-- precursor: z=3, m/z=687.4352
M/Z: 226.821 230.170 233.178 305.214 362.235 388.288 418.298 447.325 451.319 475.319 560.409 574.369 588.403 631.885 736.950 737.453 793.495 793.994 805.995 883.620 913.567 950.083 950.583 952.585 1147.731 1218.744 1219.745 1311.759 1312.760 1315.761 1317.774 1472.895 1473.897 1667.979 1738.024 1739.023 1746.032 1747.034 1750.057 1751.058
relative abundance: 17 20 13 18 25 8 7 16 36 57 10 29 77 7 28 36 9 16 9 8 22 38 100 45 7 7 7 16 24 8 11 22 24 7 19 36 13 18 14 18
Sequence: [+304.2071]-GILPIDTYK[+304.2071]K[+304.2071], probability 0.99
Modified residues: a TMTpro tag on the N-terminus, a TMTpro tag on K9 and a TMTpro tag on K10
Share of listed intensity explained: 49%
Backbone bonds with an ion: 7 of 9
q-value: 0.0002
Annotation: 451.319: y1 | 883.620: y2 | 1147.731: y4 | 574.369: y4²⁺ | 631.885: y5²⁺ | 1472.895: y7 | 736.950: y7²⁺ | 793.495: y8²⁺ | 362.235: b1 | 475.319: b2 | 588.403: b3 | 913.567: b6 | 447.325: a2 | 560.409: a3 | 305.214: intact tag | 737.453: y7²⁺ 13C | 793.994: y8²⁺ 13C | 1473.897: y7 13C

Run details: Protease: trypsin. The experiment used Orbitrap Fusion Lumos as its mass spectrometer.